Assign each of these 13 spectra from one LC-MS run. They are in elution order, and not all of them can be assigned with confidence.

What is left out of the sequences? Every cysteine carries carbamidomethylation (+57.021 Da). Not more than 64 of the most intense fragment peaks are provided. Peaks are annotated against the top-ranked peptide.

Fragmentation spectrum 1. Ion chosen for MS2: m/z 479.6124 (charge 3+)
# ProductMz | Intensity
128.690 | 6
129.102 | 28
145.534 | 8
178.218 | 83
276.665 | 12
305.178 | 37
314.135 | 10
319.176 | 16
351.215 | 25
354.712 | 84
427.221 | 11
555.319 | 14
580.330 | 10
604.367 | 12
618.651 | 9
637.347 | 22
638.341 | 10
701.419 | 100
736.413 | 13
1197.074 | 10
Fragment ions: 604.367 y(5), 701.419 y(6) +P, 351.215 y(6)(2+), 637.347 b(5), 319.176 b(5)(2+), 736.413 b(6) +V, 129.102 y(1)-18, 314.135 PES internal, 427.221 PESL internal, 555.319 PESLK internal
Peptide call: HGSK[GG]LVPESLKK
Confidence: 90%
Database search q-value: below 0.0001 | Neutral mass: 1435.815 Da

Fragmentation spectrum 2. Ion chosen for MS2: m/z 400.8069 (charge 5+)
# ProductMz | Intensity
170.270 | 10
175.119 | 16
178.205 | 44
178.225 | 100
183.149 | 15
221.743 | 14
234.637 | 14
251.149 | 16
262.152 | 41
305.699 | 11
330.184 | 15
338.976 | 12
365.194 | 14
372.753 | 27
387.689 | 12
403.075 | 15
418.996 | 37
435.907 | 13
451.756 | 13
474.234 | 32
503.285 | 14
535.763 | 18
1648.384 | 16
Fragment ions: 175.119 y(1) +R, 262.152 y(2) +S, 474.234 y(4) +PD, 251.149 b(2) +IH, 365.194 b(3) +N
Peptide call: IHNVGSPLK[GG]SQNHPDSR
Confidence: 90%
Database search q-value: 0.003 | Neutral mass: 1998.998 Da

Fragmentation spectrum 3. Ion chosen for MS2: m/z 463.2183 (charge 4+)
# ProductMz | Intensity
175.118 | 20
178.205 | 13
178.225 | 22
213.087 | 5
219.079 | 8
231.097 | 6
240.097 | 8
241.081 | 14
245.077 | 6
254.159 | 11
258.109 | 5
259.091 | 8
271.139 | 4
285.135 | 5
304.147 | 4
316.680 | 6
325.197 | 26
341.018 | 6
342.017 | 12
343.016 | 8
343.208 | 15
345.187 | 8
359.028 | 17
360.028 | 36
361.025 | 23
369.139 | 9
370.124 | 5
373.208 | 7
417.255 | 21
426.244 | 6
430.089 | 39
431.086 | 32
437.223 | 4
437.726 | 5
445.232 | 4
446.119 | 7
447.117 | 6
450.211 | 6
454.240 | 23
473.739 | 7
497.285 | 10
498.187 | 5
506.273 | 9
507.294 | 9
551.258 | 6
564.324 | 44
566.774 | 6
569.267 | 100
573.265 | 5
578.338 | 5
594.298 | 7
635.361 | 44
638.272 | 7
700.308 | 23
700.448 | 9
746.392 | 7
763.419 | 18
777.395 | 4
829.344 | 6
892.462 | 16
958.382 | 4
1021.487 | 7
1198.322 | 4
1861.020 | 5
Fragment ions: 175.118 y(1) +R, 417.255 y(2) +K[GG], 564.324 y(3) +F, 635.361 y(4) +A, 763.419 y(5) +Q, 892.462 y(6) +E, 254.159 b(2) +RP, 325.197 b(3) +A, 454.240 b(4) +E, 569.267 b(5) +D, 285.135 b(5)(2+), 700.308 b(6) +M, 829.344 b(7) +E, 958.382 b(8) +E, 746.392 y(5)-17, 437.726 y(6)-18(2+), 566.774 y(8)-18(2+), 551.258 b(5)-18, 426.244 a(4), 231.097 EE-28 internal, 240.097 EQ-18 internal, 241.081 EE-18 internal, 245.077 ED internal, 258.109 EQ internal, 259.091 EE internal
Peptide call: RPAEDMEEEQAFK[GG]R
Confidence: 99%
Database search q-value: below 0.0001 | Neutral mass: 1848.844 Da

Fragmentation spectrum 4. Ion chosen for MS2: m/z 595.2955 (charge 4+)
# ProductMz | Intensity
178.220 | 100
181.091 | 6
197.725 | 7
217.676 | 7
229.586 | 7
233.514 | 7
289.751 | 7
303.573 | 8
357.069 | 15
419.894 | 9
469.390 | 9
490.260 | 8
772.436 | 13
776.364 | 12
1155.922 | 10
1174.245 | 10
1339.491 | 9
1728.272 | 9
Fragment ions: 490.260 y(8)(2+), 776.364 y(13)(2+)
Peptide call: LNQQK[GG]TAEEENPEHVEIQK
Confidence: 60%
Alternative assignments: something else, 40%
Neutral mass: 2377.153 Da

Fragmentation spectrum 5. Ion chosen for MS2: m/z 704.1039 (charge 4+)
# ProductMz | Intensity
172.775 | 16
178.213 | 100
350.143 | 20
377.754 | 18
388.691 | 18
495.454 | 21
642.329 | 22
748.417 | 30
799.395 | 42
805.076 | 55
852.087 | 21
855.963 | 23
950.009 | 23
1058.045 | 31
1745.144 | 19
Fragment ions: 748.417 y(12)(2+), 855.963 y(14)(2+) +SQ, 950.009 y(16)(2+) +TS, 1058.045 y(18)(2+) +SE, 805.076 y(22)(3+)
Peptide call: LTADPGGSSETSSQVLENHTK[GG]PKTSK
Confidence: 30%
Alternative assignments: LTADPGGSSETSSQVLENHTKPK[GG]TSK, 15%; LTADPGGSSETSSQVLENHTKPKTSK[GG], 15%; something else, 40%
Neutral mass: 2812.386 Da

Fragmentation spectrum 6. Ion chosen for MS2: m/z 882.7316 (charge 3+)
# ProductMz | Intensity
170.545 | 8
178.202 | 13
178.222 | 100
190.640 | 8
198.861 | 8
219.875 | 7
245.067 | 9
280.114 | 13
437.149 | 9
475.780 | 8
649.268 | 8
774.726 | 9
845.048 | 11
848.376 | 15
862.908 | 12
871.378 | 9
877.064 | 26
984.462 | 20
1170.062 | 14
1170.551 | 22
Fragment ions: 649.268 y(5), 848.376 y(7) +AQ, 862.908 y(16)(2+), 984.462 y(18)(2+) +NE, 1170.062 y(20)(2+) +EK[GG], 437.149 b(3) +CFE, 280.114 a(2), 877.064 prec-17(3+)
Peptide call: CFEK[GG]NEAIQAAHDAVAQEGQCR
Confidence: 90%
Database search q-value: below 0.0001 | Neutral mass: 2645.173 Da

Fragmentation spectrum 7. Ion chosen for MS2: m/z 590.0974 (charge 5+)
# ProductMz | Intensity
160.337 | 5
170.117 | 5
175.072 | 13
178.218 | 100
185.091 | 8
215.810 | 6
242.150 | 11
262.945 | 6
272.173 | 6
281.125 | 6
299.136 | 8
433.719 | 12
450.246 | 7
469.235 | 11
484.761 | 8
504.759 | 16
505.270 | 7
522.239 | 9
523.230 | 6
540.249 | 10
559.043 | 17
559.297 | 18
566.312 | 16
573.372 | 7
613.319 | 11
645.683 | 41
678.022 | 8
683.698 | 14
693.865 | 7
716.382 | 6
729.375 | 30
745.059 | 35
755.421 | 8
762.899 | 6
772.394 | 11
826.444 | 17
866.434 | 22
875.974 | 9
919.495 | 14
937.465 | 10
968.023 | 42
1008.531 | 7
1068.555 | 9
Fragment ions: 826.444 y(12)(2+), 875.974 y(13)(2+) +V, 919.495 y(14)(2+) +S, 968.023 y(15)(2+) +P, 645.683 y(15)(3+), 683.698 y(16)(3+) +N, 1068.555 y(17)(2+) +S, 745.059 y(18)(3+) +P, 175.072 b(2) +SS, 755.421 y(5)-18, 281.125 PSN-18 internal, 299.136 PSN internal
Peptide call: SSPSGPSNPSNPSVEEKLEHLEK[GG]QVR
Confidence: 55%
Alternative assignments: SSPSGPSNPSNPSVEEK[GG]LEHLEKQVR, 35%
Neutral mass: 2945.451 Da
Another precursor seems to contribute: GLAAHYFFPR/2 at m/z 589.81, with 242.150 b(3), 272.173 y(2), 450.246 b(5), 566.312 y(4), 729.375 y(5), 866.434 y(6), 937.465 y(7)

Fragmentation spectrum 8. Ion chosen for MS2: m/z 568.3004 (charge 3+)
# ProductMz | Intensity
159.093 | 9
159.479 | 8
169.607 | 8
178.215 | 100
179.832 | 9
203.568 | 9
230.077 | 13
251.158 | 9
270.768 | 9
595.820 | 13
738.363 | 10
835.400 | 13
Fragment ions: 835.400 y(7), 595.820 y(9)(2+) +IK[GG], 230.077 b(2) +DN
Peptide call: DNLGIIK[GG]TSEEIEK
Confidence: 60%
Alternative assignments: something else, 40%
Neutral mass: 1701.879 Da

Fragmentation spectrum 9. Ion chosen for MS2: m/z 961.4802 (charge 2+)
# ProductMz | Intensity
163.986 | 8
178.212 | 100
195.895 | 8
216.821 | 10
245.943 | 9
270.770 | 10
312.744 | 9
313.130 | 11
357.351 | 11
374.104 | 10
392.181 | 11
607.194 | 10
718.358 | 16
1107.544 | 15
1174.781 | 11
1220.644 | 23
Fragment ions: 718.358 y(6), 1107.544 y(8) +FK[GG], 1220.644 y(9) +L, 392.181 b(3) +LYD
Peptide call: LYDFYLFK[GG]CPQSVK
Confidence: 90%
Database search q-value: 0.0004 | Neutral mass: 1920.946 Da

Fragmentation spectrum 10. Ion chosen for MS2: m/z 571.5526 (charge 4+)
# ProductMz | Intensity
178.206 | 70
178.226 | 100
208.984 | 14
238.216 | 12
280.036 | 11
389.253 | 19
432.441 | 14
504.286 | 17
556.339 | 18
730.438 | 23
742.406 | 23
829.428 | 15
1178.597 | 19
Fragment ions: 389.253 y(2) +K[GG]K, 504.286 y(3) +D, 730.438 y(5) +LL, 1178.597 y(9), 556.339 b(6), 742.406 b(8) +AD, 829.428 b(9) +S
Peptide call: KLGGSLADSYLDEGFLLDK[GG]K
Confidence: 90%
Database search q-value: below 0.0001 | Neutral mass: 2282.181 Da

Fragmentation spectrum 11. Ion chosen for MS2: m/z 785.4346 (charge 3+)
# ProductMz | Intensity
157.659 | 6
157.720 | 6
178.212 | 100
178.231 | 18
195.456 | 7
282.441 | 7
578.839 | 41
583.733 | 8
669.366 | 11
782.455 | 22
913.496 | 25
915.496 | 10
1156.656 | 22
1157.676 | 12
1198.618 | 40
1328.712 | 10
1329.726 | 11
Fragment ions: 1156.656 y(10), 578.839 y(10)(2+), 1328.712 y(12) +GD, 669.366 b(6), 782.455 b(7) +L, 913.496 b(8) +M, 1198.618 b(11) +LGD, 1329.726 y(12) iso1
Peptide call: RGDINLLMLGDPGTAK[GG]SQLLK
Confidence: 80%
Alternative assignments: RGDINLLMLGDPGTAKSQLLK[GG], 10%
Neutral mass: 2353.282 Da

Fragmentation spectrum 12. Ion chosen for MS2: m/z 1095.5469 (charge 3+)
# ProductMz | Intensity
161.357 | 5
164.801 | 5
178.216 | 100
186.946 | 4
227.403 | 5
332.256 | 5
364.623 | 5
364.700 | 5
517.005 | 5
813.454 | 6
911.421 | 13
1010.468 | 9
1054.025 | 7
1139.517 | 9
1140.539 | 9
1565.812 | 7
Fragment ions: 911.421 y(9), 1010.468 y(10) +V, 1139.517 y(11) +E, 1565.812 y(15)
Peptide call: ELFSNLQEFAGPSGK[GG]LSLLEVGCGTGANFK
Confidence: 60%
Alternative assignments: something else, 40%
Neutral mass: 3283.619 Da

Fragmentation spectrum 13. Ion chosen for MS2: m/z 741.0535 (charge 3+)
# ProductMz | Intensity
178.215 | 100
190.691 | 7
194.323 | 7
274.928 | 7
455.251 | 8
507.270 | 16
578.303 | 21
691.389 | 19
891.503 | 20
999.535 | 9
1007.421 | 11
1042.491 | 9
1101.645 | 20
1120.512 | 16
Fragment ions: 507.270 y(4), 578.303 y(5) +A, 691.389 y(6) +I, 891.503 y(8) +SL, 1101.645 y(10) +PI, 1007.421 b(8), 1120.512 b(9) +L
Peptide call: GK[GG]MDEQGFLPISLIAGFQR
Confidence: 90%
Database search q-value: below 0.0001 | Neutral mass: 2220.139 Da

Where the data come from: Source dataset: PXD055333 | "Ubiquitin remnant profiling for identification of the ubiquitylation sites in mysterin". The sample was sourced from Homo sapiens. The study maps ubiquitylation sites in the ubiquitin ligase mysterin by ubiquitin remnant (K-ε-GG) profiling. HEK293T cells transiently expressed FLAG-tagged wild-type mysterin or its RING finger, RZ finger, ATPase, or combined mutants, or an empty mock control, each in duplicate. Sample conditions: strain: HEK293T; material: cells; extract: K-ε-GG ubiquitin remnant peptide enrichment. Proteins were cut into peptides with trypsin. The measurements used Orbitrap Fusion Lumos as the mass spectrometer and HCD for fragmentation.